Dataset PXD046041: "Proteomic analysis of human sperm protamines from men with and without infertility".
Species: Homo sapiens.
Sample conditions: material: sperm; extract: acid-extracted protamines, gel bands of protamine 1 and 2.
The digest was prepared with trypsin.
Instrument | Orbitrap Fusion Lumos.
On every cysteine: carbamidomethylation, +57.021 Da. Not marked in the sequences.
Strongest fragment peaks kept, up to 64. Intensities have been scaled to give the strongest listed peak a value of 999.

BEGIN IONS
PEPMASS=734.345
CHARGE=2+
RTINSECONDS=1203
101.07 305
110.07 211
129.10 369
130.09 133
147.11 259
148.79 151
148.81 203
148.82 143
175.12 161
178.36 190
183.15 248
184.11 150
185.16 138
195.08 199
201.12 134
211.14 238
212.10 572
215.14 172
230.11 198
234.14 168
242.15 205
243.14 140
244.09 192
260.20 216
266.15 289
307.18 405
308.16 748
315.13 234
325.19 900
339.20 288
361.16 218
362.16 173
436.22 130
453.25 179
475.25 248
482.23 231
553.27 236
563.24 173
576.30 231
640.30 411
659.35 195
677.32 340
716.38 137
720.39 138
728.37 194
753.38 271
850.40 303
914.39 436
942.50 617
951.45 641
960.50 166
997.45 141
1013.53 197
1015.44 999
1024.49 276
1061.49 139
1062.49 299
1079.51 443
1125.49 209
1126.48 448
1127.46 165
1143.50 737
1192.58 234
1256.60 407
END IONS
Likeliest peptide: no confident match
Observed mass: 1466.675 Da